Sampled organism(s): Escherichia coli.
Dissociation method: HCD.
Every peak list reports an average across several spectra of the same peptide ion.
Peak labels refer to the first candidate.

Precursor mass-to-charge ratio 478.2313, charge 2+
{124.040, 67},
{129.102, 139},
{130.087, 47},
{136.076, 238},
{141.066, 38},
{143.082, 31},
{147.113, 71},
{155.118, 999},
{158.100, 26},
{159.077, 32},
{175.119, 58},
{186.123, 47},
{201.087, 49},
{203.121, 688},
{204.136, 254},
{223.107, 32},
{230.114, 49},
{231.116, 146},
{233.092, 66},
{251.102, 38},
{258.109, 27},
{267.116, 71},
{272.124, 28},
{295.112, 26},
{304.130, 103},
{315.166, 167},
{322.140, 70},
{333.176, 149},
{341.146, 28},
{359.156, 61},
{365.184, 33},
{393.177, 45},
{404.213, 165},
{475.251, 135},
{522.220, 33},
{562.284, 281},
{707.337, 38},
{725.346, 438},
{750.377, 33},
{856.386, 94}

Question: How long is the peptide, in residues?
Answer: Residue count: 9.

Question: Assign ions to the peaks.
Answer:
ion	m/z
a2	203.121
y7	725.346
y6	562.284
y2	204.136
imm. Y	136.076
y3-H2O	315.166
y4	404.213
y3	333.176
b2	231.116
y1-H2O	129.102
y5	475.251
int. YSA-H2O	304.130
y8	856.386
y1	147.113
int. MY-CO	267.116
int. YSA	322.140
int. YS-H2O	233.092
int. SAAE	359.156
int. AE	201.087
int. SAA	230.114
y2-H2O	186.123
y1-NH3	130.087
int. YSAA	393.177
y7-H2O	707.337
int. YS	251.102
int. SA-H2O	141.066
int. YS-CO	223.107
int. SA	159.077
int. AA	143.082
int. AAE	272.124
int. AEG	258.109
int. MY	295.112

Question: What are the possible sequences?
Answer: VMYSAAEGK
Posterior probability: 0.99
Also possible: nothing close

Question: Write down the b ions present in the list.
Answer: b2.

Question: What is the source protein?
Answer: 3'(2'),5'-bisphosphate nucleotidase CysQ (cysQ, P22255), residues 122 to 130.

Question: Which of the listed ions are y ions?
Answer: y1, y2, y3, y4, y5, y6, y7 and y8.

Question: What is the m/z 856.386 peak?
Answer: The peak at m/z 856.386 belongs to y8, i.e. the last 8 residues (MYSAAEGK), charge 1+.